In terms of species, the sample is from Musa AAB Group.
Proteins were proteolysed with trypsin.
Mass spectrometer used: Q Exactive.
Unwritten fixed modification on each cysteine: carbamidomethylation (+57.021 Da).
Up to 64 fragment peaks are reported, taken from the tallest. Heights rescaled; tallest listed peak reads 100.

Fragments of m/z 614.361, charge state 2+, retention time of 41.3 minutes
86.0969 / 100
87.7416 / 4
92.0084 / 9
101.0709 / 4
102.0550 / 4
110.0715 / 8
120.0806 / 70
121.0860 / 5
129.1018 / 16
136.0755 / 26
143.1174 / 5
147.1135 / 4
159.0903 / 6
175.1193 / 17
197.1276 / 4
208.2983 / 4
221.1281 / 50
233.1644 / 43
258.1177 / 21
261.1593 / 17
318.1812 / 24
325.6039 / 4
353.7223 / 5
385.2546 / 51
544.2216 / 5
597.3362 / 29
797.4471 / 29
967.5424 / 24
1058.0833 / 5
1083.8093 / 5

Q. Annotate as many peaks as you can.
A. 175.1193 [y1], 385.2546 [y3], 597.3362 [y5], 797.4471 [y7], 967.5424 [y9], 261.1593 [b2], 318.1812 [b3], 233.1644 [a2], 86.0969 [L/I immonium], 120.0806 [F immonium]

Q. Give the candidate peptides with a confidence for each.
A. LFGLSLPDPLR
Confidence in the match: 98%
Lower-ranked matches: none

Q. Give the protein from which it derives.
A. (wild Malaysian banana) hypothetical protein (GSMUA_119990.1, A0A804IPU9, Musa acuminata), residues 45 to 55; the same sequence is also encoded elsewhere (other genes: 1).

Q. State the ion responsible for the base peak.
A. The ion observed at m/z 86.0969 is L/I immonium. It represents the immonium ion of leucine or isoleucine.